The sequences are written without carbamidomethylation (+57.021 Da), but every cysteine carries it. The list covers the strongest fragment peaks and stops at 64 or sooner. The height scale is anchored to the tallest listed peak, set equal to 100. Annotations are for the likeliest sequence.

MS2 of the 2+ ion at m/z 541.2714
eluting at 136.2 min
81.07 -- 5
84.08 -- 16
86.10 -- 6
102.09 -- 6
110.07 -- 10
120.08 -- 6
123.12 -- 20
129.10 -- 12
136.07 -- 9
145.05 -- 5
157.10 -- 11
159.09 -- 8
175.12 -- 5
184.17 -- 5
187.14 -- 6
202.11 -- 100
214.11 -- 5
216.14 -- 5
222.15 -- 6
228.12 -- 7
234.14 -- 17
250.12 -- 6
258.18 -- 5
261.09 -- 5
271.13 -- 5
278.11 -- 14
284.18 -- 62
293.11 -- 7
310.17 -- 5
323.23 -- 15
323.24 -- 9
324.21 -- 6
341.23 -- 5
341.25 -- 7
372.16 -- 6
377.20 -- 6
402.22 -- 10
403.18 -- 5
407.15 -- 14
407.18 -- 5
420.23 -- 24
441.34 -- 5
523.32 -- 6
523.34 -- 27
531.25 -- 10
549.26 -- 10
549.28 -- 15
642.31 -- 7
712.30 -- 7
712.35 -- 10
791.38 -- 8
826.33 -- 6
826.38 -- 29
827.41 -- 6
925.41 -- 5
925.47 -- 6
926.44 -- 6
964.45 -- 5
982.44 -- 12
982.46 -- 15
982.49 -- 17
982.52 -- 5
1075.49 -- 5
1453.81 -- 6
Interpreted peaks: 234.14 y2 | 420.23 y3 | 549.26 y4 | 712.35 y5 | 826.38 y6 | 925.47 y7 | 982.46 y8 | 157.10 b2 | 216.14 y2-H2O | 402.22 y3-H2O | 403.18 y3-NH3 | 531.25 y4-H2O | 964.45 y8-H2O | 129.10 a2 | 136.07 immonium Y | 159.09 immonium W
Assignment: VGVNYEWSK - 0.99
PTMs: none; Precursor error: +3.9 ppm; Residues the ladder does not order: S8-K9

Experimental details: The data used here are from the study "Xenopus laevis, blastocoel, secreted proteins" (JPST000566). Origin (species): Xenopus laevis. Proteome analysis of blastocoel fluid from Xenopus laevis embryos to identify secreted proteins, using sensitive nanoLC-MS/MS with miniaturized spray columns. Proteins were proteolysed with trypsin.